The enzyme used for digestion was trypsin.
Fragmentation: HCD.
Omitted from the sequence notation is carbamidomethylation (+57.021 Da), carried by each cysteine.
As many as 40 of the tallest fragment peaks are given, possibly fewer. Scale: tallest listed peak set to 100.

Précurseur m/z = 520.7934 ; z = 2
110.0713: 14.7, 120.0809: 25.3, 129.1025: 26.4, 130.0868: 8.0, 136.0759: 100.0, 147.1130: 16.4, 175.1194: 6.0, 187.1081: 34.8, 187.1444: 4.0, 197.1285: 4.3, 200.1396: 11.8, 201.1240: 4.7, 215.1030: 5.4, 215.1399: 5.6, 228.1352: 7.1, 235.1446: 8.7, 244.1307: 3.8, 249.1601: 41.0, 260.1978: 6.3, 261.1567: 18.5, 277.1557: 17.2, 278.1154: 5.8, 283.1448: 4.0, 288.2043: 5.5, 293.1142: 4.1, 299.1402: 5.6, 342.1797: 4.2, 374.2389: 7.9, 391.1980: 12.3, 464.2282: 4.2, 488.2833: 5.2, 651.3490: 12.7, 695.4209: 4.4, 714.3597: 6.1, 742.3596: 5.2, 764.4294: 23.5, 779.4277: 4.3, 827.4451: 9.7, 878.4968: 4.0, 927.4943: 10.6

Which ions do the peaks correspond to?
147.11 y1 | 261.16 y2 | 374.24 y3 | 488.28 y4 | 651.35 y5 | 764.43 y6 | 927.49 y7 | 277.16 b2 | 129.10 y1-H2O | 130.09 y1-NH3 | 244.13 y2-NH3 | 249.16 a2 | 200.14 NI-CO internal | 228.14 NI internal | 278.12 YN internal | 342.18 NIN internal | 391.20 LYN internal | 136.08 Y immonium

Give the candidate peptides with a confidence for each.
IYLYNINK - 99%